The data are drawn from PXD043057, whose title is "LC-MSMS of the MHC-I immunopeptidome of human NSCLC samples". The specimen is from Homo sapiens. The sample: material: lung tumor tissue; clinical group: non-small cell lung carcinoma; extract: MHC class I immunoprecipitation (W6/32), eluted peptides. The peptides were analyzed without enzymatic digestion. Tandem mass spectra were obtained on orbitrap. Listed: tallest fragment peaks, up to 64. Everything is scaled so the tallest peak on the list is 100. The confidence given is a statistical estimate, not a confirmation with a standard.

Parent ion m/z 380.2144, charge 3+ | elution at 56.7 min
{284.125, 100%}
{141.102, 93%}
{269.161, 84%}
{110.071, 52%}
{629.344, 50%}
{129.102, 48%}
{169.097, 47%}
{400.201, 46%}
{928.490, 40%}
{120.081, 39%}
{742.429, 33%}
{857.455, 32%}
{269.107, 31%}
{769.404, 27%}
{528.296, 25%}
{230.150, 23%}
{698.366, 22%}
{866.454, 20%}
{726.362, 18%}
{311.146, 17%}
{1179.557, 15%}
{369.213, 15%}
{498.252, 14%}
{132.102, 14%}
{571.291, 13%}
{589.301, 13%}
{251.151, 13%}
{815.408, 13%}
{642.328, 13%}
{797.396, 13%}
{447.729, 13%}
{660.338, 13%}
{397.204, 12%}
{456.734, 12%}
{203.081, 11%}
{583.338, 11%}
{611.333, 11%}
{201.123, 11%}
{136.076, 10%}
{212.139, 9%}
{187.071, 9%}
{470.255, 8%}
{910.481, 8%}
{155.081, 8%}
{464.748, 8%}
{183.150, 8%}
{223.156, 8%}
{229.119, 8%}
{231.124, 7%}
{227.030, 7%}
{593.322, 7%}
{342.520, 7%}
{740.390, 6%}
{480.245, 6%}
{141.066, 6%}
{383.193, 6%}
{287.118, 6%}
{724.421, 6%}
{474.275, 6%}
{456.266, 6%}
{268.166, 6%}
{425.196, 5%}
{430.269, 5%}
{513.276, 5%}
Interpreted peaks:
y1 132.10
y2 269.16
y3 400.20
y4 528.30
y5 629.34
y6 742.43
y7 857.46
y8 928.49
y8^2+ 464.75
y9^2+ 513.28
y9^3+ 342.52
b4 397.20
b6 611.33
y2-H2O 251.15
y6-H2O 724.42
y8-H2O 910.48
b6-H2O 593.32
a2 183.15
a4 369.21
internal PAD 284.13
internal LTKM 474.28
internal TKMH 498.25
imm H 110.07
Candidates, best first:
1. LPADLTKMHL | 0.99
PTMs: none
Chemical formula: C51H87N13O14S
Calculated mass: 1137.6216 Da
Precursor error: -0.2 ppm
Cleavages seen: 9 of 9
Stretches of unproven order: none